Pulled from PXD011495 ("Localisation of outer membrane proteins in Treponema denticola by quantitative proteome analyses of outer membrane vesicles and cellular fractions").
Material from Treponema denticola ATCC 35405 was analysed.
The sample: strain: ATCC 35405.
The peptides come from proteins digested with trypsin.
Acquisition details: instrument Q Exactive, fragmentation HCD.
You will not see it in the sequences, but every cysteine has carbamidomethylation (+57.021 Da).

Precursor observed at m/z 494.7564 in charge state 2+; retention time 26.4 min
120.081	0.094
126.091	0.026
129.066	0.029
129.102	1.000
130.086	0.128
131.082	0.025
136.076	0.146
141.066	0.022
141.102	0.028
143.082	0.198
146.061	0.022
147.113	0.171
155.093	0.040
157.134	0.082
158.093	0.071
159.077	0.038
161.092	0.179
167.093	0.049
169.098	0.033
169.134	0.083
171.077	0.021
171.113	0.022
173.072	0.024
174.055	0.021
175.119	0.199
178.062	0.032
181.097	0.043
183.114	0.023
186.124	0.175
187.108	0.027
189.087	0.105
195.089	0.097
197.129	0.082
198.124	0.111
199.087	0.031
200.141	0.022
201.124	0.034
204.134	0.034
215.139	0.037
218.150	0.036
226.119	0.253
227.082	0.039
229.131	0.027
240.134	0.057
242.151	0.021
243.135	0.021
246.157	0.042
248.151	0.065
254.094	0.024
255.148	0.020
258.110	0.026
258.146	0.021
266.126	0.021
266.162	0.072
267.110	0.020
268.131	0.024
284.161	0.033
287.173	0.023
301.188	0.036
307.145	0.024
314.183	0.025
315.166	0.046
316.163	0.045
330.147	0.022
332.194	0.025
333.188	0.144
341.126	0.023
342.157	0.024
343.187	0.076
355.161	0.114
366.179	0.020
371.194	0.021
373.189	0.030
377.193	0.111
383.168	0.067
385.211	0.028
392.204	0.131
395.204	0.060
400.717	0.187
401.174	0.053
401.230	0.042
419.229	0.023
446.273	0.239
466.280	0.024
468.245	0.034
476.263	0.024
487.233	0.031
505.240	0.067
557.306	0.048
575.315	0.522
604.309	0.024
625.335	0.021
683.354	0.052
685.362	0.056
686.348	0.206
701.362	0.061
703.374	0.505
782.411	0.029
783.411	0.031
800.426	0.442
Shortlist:
1. STPQELSAR [99%]
Calculated monoisotopic mass: 987.4985 Da; Precursor error: -0.3 ppm; Share of listed intensity explained: 49%; Bond coverage: 7 of 8; Protein's organism: Treponema denticola; Neutral mass: 987.498 Da; Residues whose order the peaks leave open: S1-T2
Peak assignments: 131.082 [SA-CO internal] | 141.066 [SA-H2O internal] | 158.093 [y1-NH3] | 159.077 [SA internal] | 161.092 [a2] | 171.077 [b2-H2O] | 175.119 [y1] | 183.114 [LS-H2O internal] | 189.087 [b2] | 198.124 [PQ-CO internal] | 201.124 [LS internal] | 215.139 [EL-CO internal] | 226.119 [PQ internal] | 229.131 [y2-NH3] | 243.135 [EL internal] | 246.157 [y2] | 258.110 [QE internal] | 258.146 [a3] | 268.131 [b3-H2O] | 316.163 [y3-NH3] | 333.188 [y3] | 343.187 [y6-H2O(2+)] | 355.161 [PQE internal] | 371.194 [QEL internal] | 392.204 [y7-NH3(2+)] | 400.717 [y7(2+)] | 446.273 [y4] | 468.245 [PQEL internal] | 557.306 [y5-H2O] | 575.315 [y5] | 685.362 [y6-H2O] | 686.348 [y6-NH3] | 703.374 [y6] | 782.411 [y7-H2O] | 800.426 [y7]